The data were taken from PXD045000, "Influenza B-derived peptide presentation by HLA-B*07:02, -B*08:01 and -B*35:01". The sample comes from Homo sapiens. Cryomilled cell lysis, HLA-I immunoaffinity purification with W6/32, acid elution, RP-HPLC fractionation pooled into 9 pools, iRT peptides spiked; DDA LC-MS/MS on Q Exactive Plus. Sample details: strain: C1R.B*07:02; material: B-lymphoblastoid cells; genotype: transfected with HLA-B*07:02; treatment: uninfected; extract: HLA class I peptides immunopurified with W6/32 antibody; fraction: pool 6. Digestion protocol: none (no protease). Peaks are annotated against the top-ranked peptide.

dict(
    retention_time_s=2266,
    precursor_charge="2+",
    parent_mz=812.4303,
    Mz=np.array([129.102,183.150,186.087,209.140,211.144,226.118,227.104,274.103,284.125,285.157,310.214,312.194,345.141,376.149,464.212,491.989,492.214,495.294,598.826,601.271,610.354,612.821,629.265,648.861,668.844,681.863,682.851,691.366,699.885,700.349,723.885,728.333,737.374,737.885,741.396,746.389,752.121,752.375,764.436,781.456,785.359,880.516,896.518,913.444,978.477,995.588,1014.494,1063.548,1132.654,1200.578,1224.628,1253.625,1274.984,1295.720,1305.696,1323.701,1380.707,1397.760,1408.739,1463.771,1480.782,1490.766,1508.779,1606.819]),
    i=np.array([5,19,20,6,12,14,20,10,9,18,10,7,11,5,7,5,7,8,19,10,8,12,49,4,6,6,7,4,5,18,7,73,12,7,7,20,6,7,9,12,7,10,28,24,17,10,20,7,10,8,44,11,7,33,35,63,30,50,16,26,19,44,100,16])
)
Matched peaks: 1508.779 -> b15 | 728.333 -> b7 | 1323.701 -> b13 | 629.265 -> b6 | 1490.766 -> b15-H2O | 1224.628 -> b12 | 1305.696 -> b13-H2O | 1380.707 -> b14 | 896.518 -> y9 | 913.444 -> b9 | 746.389 -> b15-NH3^2 | 227.104 -> y2-NH3 | 186.087 -> int GQ | 1014.494 -> b10 | 1480.782 -> a15 | 183.150 -> int PI-CO | 285.157 -> int VGQ | 226.118 -> y2-H2O | 211.144 -> int PI | 612.821 -> b12^2 | 345.141 -> b4 | 995.588 -> y10 | 601.271 -> a6 | 1132.654 -> y11 | 274.103 -> b3 | 310.214 -> int PIV | 284.125 -> y3-NH3 | 610.354 -> y6 | 495.294 -> int PIVGQ | 785.359 -> b8 | 492.214 -> b5 | 312.194 -> int TPI | 464.212 -> a5 | 681.863 -> b14-H2O^2
Candidate sequences:
  SGEAFHVGKTPIVGQP (secure, 99%)
Mods: none; Elemental formula: C73H114N20O22; Theoretical neutral mass: 1622.8417 Da; Precursor mass error: +2.7 ppm; Intensity explained: 69%; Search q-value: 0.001; Organism: Bos taurus